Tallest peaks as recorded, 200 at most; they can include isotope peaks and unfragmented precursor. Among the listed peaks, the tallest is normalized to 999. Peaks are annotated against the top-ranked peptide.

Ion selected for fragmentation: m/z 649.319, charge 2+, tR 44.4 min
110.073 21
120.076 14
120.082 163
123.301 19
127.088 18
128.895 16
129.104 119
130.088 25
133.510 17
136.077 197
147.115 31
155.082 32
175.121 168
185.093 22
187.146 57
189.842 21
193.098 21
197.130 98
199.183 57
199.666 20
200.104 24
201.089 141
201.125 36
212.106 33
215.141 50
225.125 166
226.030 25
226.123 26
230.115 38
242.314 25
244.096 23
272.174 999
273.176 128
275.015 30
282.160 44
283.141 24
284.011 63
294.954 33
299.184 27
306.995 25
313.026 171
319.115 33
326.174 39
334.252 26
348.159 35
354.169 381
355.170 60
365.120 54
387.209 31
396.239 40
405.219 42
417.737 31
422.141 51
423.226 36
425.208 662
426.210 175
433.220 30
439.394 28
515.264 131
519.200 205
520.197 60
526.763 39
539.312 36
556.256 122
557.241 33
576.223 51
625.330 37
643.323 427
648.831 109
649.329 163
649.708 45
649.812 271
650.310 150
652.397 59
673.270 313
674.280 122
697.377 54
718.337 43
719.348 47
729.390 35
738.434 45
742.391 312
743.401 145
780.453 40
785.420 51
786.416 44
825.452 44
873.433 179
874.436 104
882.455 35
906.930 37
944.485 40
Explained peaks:
y1 +R 175.121
y2 +P 272.174
y4 +QD 515.264
y5 +Q 643.323
y6 +V 742.391
y7 +M 873.433
b2 +[Gln->pyro-Glu]-QL 225.125
b3 +E 354.169
b4 +A 425.208
a2 197.130
a3 326.174
int EA 201.089
int QD 244.096
y2 isotope 273.176
b3 isotope 355.170
b4 isotope 426.210
y7 isotope 874.436
Candidate peptides:
#1 [Gln->pyro-Glu]-QLEAMVQQDPR (near certain, 99%)
Elemental formula: C54H88N16O19S | Backbone bonds with an ion: 8 of 10 | Measured neutral mass: 1296.623 Da

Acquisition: The sample material stems from Homo sapiens. Digested with trypsin. Fragmentation = HCD.